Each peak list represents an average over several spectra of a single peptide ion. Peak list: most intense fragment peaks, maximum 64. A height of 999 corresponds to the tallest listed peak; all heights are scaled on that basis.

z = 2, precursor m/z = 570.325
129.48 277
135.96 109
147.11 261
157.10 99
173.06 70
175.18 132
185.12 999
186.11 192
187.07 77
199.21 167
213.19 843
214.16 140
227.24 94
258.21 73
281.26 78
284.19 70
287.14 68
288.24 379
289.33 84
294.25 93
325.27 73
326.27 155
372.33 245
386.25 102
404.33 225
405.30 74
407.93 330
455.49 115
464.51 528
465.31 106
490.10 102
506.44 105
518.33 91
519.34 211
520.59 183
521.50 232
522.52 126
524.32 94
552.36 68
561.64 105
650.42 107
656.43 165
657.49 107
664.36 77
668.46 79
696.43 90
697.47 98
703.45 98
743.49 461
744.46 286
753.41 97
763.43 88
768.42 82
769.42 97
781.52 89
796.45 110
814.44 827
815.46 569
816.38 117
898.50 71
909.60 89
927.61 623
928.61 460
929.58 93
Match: VLIASHDGTVK, 0.99
Mods: none
Formula: C50H86N14O16
Theoretical neutral mass: 1138.6346 Da
Intensity explained: 56%
Cleavages seen: 7 of 10
Assigned peaks: y1 at 147.11 | y4 at 404.33 | y5 at 519.34 | y6 at 656.43 | y7 at 743.49 | y7^2 at 372.33 | y8 at 814.44 | y8^2 at 407.93 | y9 at 927.61 | y9^2 at 464.51 | b2 at 213.19 | b3 at 326.27 | y4-H2O at 386.25 | y8-H2O at 796.45 | a2 at 185.12 | precursor-H2O^2 at 561.64 | y4+i at 405.30 | y7+i at 744.46 | y9+i at 928.61

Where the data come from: The origin of the sample is Zea mays. For these spectra the fragmentation method was HCD. Expect fragment mass errors of up to 0.5 m/z.